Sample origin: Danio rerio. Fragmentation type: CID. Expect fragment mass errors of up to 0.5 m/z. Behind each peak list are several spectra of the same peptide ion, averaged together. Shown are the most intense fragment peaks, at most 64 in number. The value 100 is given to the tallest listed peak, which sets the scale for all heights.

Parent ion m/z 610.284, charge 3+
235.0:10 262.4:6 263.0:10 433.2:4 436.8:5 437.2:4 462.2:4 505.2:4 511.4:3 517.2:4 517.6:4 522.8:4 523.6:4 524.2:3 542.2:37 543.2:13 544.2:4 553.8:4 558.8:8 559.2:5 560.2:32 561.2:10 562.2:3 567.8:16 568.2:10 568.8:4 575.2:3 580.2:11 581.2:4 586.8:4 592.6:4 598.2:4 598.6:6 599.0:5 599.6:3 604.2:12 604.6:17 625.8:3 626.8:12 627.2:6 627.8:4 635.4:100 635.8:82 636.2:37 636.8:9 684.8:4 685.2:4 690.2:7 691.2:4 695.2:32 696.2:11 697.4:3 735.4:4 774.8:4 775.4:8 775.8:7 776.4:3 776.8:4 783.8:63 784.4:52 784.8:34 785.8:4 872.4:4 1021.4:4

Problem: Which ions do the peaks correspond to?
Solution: 433.2 (y4), 580.2 (y5 +F), 695.2 (y6 +D), 505.2 (y9^2+ +SNL), 586.8 (y10^2+ +Y), 635.4 (y11^2+ +P), 684.8 (y12^2+ +V), 735.4 (y13^2+ +T), 783.8 (y14^2+ +P), 263.0 (b2 +DF), 560.2 (b5 +PTV), 1021.4 (b9), 567.8 (b10^2+ +L), 542.2 (b5-H2O), 558.8 (b10-H2O^2+), 235.0 (a2), 604.6 (precursor-H2O^3+), 543.2 (b5-H2O isotope), 561.2 (b5 isotope), 581.2 (y5 isotope), 696.2 (y6 isotope)

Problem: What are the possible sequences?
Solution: DFPTVPYSNLDFNDGK [99%]

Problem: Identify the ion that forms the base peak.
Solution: At m/z 635.4 the ion is y11^2+, which denotes the last 11 residues (PYSNLDFNDGK), charge 2+.

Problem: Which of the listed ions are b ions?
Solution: b2, b5, b9 and b10.

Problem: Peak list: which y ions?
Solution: y4, y5, y6, y9, y10, y11, y12, y13 and y14.